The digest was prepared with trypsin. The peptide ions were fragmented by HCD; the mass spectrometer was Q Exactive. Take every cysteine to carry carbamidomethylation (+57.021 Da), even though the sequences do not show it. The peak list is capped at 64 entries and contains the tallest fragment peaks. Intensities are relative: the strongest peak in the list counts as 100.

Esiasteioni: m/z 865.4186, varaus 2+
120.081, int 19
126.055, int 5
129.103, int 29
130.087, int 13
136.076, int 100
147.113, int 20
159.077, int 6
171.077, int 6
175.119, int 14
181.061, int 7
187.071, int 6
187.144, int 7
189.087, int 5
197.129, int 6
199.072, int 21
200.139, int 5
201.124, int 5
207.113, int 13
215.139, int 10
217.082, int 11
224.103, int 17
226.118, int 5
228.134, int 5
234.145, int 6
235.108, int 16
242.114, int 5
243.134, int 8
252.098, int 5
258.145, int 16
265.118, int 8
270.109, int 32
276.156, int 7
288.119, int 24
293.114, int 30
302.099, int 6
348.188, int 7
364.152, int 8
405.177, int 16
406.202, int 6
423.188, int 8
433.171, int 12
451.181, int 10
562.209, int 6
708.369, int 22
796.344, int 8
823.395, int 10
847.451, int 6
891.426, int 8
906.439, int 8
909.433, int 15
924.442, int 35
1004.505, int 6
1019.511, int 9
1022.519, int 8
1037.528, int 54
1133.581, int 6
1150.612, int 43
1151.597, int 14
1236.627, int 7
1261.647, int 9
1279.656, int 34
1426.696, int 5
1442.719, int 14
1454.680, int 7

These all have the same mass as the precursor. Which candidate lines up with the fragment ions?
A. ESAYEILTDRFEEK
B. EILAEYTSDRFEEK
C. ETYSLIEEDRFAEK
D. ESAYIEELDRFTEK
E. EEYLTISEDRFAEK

A fits best. Match counts for b and y ions: 13 for A, 6 for B, 3 for C, 9 for D and 3 for E.

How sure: 0.99
Explained peaks: [(136.076, "immonium Y"), (1037.528, "y8"), (1150.612, "y9"), (924.442, "y7"), (1279.656, "y10"), (270.109, "b3-H2O"), (293.114, "internal YE"), (129.103, "y1-H2O"), (288.119, "b3"), (708.369, "y5"), (199.072, "b2-H2O"), (147.113, "y1"), (120.081, "immonium F"), (258.145, "y2-H2O"), (235.108, "internal AY"), (1442.719, "y11"), (207.113, "internal AY-CO"), (130.087, "y1-NH3"), (433.171, "b4-H2O"), (217.082, "b2"), (823.395, "y6"), (215.139, "internal LT"), (451.181, "b4"), (1261.647, "y10-H2O"), (1019.511, "y8-H2O"), (364.152, "internal AYE"), (243.134, "internal EI"), (265.118, "internal YE-CO"), (423.188, "a4"), (906.439, "y7-H2O"), (276.156, "y2"), (187.144, "internal LT-CO"), (1454.680, "b12"), (1133.581, "y9-NH3"), (197.129, "internal LT-H2O"), (159.077, "internal SA"), (189.087, "a2")]